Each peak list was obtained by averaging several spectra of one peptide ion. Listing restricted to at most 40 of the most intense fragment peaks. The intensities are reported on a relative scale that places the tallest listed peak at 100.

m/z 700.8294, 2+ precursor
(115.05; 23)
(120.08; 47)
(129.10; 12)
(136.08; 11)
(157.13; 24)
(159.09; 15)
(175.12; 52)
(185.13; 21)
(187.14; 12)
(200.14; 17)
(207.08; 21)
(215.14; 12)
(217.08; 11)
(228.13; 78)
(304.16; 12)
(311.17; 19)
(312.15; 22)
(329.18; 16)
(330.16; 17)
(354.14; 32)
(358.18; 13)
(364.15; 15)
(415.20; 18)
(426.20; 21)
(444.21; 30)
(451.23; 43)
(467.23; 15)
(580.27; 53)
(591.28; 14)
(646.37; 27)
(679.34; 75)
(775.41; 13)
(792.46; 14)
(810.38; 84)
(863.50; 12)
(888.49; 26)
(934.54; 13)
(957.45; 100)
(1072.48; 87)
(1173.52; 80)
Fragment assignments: 115.05: b1+ | 120.08: immonium F | 175.12: y1+ | 187.14: int. LT-CO | 200.14: a2+ | 215.14: int. LT | 217.08: int. TD | 228.13: b2+ | 304.16: y2+ | 311.17: b3-H2O+ | 312.15: int. LTD-H2O | 329.18: b3+ | 330.16: int. LTD | 364.15: int. TDF | 426.20: b4-H2O+ | 444.21: b4+ | 451.23: y3+ | 580.27: y4+ | 591.28: b5+ | 679.34: y5+ | 810.38: y6+ | 957.45: y7+ | 1072.48: y8+ | 1173.52: y9+
Possible sequences: {"(carb)-ALTDFMVEFER": "99%"}
Elemental formula: C62H93N15O20S | Monoisotopic mass: 1399.6442 Da | Share of listed intensity explained: 77% | Cleavages seen: 10 of 10 | Species: Escherichia coli

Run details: The sample was taken from Escherichia coli. The experiment used HCD for fragmentation.